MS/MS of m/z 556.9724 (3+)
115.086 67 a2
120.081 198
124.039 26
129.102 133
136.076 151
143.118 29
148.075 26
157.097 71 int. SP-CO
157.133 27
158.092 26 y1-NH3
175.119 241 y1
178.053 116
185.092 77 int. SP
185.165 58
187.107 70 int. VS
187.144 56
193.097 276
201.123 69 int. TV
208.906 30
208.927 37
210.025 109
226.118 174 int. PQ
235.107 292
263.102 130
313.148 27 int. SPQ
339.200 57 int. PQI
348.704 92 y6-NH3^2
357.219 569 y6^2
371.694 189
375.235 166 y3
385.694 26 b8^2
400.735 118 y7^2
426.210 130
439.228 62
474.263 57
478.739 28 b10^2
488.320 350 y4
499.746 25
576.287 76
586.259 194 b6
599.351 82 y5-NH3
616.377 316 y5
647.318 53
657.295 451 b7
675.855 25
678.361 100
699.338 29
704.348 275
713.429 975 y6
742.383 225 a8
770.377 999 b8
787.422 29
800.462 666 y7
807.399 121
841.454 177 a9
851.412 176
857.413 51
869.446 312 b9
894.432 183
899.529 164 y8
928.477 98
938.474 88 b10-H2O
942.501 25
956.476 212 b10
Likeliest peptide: AADRGDALVSPQITVR
Confidence in the match: 99%
Elemental formula: C70H121N23O24; Calculated mass: 1667.8955 Da; Mass error: -0.1 ppm; Intensity explained: 68%; Bond coverage: 9 of 15; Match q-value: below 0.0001; Source protein: Two-component system response regulator (RAM_47550, A0A9R0PAD9); Position in protein: 119-134; Observed mass: 1667.895 Da
Looks chimeric with: DFFGAHTYR, 2+, precursor 557.26. Ions: b2 263.102, y3 439.228, y4 576.287, y6 704.348, y7 851.412

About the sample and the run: This sample is of Amycolatopsis mediterranei S699 origin. Sample conditions: material: cells. Proteins were digested with trypsin. MS used: Q Exactive.